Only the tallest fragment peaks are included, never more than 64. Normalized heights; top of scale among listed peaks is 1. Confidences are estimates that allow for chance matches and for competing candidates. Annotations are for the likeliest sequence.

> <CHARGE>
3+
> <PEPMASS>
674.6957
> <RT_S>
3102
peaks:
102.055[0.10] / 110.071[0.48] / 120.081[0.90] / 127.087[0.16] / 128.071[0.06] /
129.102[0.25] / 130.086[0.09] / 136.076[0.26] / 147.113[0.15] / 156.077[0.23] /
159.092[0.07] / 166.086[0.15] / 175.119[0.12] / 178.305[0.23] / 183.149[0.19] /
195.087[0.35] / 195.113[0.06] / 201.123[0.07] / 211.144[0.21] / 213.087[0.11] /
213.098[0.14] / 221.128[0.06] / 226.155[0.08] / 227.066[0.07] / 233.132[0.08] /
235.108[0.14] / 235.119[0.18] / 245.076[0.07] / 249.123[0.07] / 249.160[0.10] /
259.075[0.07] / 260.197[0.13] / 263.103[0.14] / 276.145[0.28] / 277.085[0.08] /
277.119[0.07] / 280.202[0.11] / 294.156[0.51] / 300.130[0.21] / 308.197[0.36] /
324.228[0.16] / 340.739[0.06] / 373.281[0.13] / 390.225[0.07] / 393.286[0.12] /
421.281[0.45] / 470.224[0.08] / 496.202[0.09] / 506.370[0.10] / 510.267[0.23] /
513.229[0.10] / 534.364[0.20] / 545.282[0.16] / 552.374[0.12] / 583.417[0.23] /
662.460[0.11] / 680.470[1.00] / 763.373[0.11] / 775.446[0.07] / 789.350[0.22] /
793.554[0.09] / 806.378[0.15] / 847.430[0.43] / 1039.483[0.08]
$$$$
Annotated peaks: 147.113 (y1), 260.197 (y2), 373.281 (y3), 583.417 (y5), 680.470 (y6), 340.739 (y6 2+), 793.554 (y7), 195.087 (b2), 294.156 (b3), 806.378 (b7), 129.102 (y1-H2O), 130.086 (y1-NH3), 276.145 (b3-H2O), 545.282 (b5-NH3), 789.350 (b7-NH3), 183.149 (int. LP-CO), 195.113 (int. PP), 211.144 (int. LP), 227.066 (int. ED-H2O), 235.108 (int. DF-CO), 245.076 (int. ED), 249.123 (int. FE-CO), 259.075 (int. EM[Oxidation]-H2O), 263.103 (int. DF), 277.085 (int. EM[Oxidation]), 277.119 (int. FE), 308.197 (int. LPP), 324.228 (int. PIL), 421.281 (int. LPPI), 513.229 (int. PK[Carbamyl]ED), 534.364 (int. PPILL), 102.055 (imm E), 110.071 (imm H), 120.081 (imm F)
Likeliest peptide: HGVPK[Carbamyl]EDFEM[Oxidation]LPPILLK
How sure: 90%
Modifications: carbamylation on K5 and oxidation on M10 | Molecular formula: C93H148N22O26S | Monoisotopic mass: 2021.0656 Da | Precursor mass error: -0.2 ppm | Explained intensity: 66% | Bond coverage: 9 of 16 | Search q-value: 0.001 | Organism: Scylla paramamosain | Residues whose order the peaks leave open: H1-G2, P4-D7, F8-M10, P13-I14

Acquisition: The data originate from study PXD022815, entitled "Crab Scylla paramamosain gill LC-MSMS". Source species: Scylla paramamosain. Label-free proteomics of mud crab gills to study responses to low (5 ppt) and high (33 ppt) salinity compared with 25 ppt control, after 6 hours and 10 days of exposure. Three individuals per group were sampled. The proteins underwent trypsin digestion. The measurements used Orbitrap Fusion Lumos as the mass spectrometer and HCD for fragmentation.